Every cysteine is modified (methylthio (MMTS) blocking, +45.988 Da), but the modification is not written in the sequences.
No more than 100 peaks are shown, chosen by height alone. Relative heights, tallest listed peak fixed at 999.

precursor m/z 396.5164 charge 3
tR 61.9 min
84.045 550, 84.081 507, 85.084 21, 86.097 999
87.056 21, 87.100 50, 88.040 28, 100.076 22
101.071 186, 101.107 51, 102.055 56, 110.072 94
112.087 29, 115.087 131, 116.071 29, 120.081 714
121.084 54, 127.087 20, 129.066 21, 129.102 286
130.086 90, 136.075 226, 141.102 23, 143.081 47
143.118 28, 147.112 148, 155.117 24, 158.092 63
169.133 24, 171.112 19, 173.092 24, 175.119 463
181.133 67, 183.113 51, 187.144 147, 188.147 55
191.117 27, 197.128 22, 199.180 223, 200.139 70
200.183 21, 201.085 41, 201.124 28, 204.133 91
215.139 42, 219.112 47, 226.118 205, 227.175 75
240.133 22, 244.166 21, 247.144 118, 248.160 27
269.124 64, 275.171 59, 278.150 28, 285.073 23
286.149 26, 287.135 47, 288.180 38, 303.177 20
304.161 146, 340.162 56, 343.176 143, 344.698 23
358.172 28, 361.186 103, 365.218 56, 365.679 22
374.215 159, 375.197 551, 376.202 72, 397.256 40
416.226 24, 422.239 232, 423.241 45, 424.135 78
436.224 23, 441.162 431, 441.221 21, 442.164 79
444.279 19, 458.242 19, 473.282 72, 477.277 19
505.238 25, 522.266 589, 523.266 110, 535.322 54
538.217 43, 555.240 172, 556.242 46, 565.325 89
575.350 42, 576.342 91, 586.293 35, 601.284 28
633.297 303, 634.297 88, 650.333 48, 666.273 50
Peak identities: 84.045 -> imm. E-18 | 84.081 -> imm. K-17 | 85.084 -> imm. K-17 iso1 | 101.071 -> imm. Q | 101.107 -> a1 | 102.055 -> imm. E | 112.087 -> imm. R-17 | 120.081 -> imm. F | 121.084 -> imm. F iso1 | 136.075 -> imm. Y | 158.092 -> y1-17 | 175.119 -> y1 | 286.149 -> y2-18 | 287.135 -> y2-17 | 304.161 -> y2 | 358.172 -> y3-17 | 365.679 -> y6-17^2+ | 375.197 -> y3 | 376.202 -> y3 iso1 | 424.135 -> b3-17 | 441.162 -> b3 | 442.164 -> b3 iso1 | 505.238 -> y4-17 | 522.266 -> y4 | 523.266 -> y4 iso1 | 538.217 -> b4 | 633.297 -> y5-17 | 634.297 -> y5-17 iso1 | 666.273 -> b5
Sequences that fit: {"KCYPQFAER": "99%"}
Modifications: only the fixed ones | Theoretical neutral mass: 1186.5263 Da | Error: +0.9 ppm | Explained intensity: 51% | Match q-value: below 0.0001

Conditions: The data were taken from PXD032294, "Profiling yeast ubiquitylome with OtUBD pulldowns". Sample organism: Saccharomyces cerevisiae. Sample details: material: whole cell lysate, affinity pulldown eluate; medium: YPD; time: mid-exponential phase. Digestion was done with trypsin. Source instrument: Q Exactive.